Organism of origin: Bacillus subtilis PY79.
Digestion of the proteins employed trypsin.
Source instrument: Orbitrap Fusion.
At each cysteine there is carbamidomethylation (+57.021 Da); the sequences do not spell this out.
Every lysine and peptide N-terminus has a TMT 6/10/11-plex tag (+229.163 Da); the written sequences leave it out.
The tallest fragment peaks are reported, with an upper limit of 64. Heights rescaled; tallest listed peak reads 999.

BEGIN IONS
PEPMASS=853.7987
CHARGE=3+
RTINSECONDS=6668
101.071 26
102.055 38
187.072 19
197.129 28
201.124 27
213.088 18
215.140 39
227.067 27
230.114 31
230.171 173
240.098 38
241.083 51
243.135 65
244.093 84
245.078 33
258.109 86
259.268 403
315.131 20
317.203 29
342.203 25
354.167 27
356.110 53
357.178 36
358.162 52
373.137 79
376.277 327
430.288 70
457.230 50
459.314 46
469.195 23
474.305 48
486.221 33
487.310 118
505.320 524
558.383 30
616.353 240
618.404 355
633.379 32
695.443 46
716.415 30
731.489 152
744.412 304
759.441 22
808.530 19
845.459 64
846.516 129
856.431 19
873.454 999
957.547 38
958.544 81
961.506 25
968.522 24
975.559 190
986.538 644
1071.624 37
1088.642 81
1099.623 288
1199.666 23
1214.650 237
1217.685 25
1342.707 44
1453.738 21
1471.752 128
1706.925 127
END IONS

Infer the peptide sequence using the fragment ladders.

Precursor m/z 853.7987, charge 3+, neutral mass 2558.374 Da.

Here is the y series, read from the C-terminus and starting from water plus a proton (19.018):
y1 376.277: +357.259 = K(+229.16)
y2 505.320: +129.043 = E
y3 618.404: +113.084 = L/I
y4 731.489: +113.085 = L/I
y5 846.516: +115.027 = D
y6 975.559: +129.043 = E
y7 1088.642: +113.083 = L/I
y8 1217.685: +129.043 = E
From the final y ion to the full peptide (MH+): 1341.70 = an unresolved gap

The b-ion series, read from the N-terminus, with a start of 1.007 (one proton):
b1 317.203: +316.196 = S with the terminal +229.16
b2 430.288: +113.085 = L/I
b3 487.310: +57.022 = G
b4 616.353: +129.043 = E
b5 744.412: +128.059 = Q
b6 873.454: +129.042 = E
b7 986.538: +113.084 = L/I
b8 1099.623: +113.085 = L/I
b9 1214.650: +115.027 = D
b10 1342.707: +128.057 = Q
b11 1471.752: +129.045 = E

Answer: the peptide is SLGEQELLDQEIEDLIEK, with calculated mass 2558.373 Da. The mass differences alone cannot distinguish L from I.

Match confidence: firm
Interpreted peaks: 101.071 is imm(Q) | 102.055 is imm(E) | 187.072 is internal-GE | 215.140 is internal-EL-CO | 227.067 is internal-ED-H2O | 230.114 is internal-EQ-CO | 230.171 is intact tag | 240.098 is internal-EQ-H2O | 243.135 is internal-EL | 244.093 is internal-DQ | 245.078 is internal-ED | 258.109 is internal-EQ | 315.131 is internal-GEQ | 317.203 is b1+ | 342.203 is internal-LLD | 357.178 is internal-LDQ | 358.162 is internal-IED | 373.137 is internal-DQE | 376.277 is y1+ | 430.288 is b2+ | 459.314 is a3+ | 486.221 is internal-LDQE | 487.310 is b3+ | 505.320 is y2+ | 616.353 is b4+ | 618.404 is y3+ | 716.415 is a5+ | 731.489 is y4+ | 744.412 is b5+ | 845.459 is a6+ | 846.516 is y5+ | 856.431 is b6-NH3+ | 873.454 is b6+ | 957.547 is y6-H2O+ | 958.544 is a7+ | 968.522 is b7-H2O+ | 975.559 is y6+ | 986.538 is b7+ | 1071.624 is y7-NH3+ | 1088.642 is y7+ | 1099.623 is b8+ | 1199.666 is y8-H2O+ | 1214.650 is b9+ | 1217.685 is y8+ | 1342.707 is b10+ | 1453.738 is b11-H2O+ | 1471.752 is b11+